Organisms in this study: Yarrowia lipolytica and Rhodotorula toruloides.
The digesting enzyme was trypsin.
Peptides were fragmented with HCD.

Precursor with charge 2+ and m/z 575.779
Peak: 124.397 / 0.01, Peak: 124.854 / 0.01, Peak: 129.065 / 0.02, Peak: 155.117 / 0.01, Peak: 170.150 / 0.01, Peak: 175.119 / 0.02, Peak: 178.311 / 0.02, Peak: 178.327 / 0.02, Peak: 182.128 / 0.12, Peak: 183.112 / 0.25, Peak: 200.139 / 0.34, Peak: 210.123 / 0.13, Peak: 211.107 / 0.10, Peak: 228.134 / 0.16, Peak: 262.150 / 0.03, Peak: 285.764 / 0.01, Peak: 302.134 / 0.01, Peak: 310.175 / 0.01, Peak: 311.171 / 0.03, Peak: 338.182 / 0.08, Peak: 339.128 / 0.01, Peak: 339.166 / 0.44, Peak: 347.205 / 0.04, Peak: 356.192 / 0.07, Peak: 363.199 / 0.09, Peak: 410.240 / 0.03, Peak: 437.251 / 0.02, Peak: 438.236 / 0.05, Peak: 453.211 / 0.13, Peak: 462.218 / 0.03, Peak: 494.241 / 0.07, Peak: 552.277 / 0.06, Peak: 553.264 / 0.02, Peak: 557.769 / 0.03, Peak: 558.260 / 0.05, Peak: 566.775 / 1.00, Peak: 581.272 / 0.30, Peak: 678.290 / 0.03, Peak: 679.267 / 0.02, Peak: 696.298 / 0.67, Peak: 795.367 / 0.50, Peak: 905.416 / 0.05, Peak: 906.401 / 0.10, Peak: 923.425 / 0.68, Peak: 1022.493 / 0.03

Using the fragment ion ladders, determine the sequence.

With a charge of 2+, the precursor at m/z 575.779 amounts to 1149.543 Da as a neutral molecule.

Beginning at water plus a proton (19.018), read the y ions from the C-terminus:
y1 175.119: +156.101 = R
y2 262.150: +87.031 = S
y3 363.199: +101.049 = T
y4 494.241: +131.042 = M
y5 581.272: +87.031 = S
y6 696.298: +115.026 = D
y7 795.367: +99.069 = V
y8 923.425: +128.058 = Q
y9 1022.493: +99.068 = V
How far from the last y ion to MH+? 128.06 = Q

b ladder (N-terminus first), start = proton (1.007):
b2 228.134: +227.127 = a mass that would fit A + R, or L/I + N, or Q + V
b3 356.192: +128.058 = Q

Peptide: QVQVDSMTSR | calculated mass: 1149.545 Da.

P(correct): 0.99
Marked peaks: {"175.12": "y1", "200.14": "a2", "210.12": "b2-18", "211.11": "b2-17", "228.13": "b2", "262.15": "y2", "302.13": "internal VDS", "338.18": "b3-18", "339.17": "b3-17", "356.19": "b3", "363.20": "y3", "437.25": "b4-18", "438.24": "b4-17", "453.21": "y8-18^2", "462.22": "y8^2", "494.24": "y4", "552.28": "b5-18", "553.26": "b5-17", "566.78": "precursor-18^2", "581.27": "y5", "678.29": "y6-18", "679.27": "y6-17", "696.30": "y6", "795.37": "y7", "905.42": "y8-18", "906.40": "y8-17", "923.43": "y8", "1022.49": "y9"}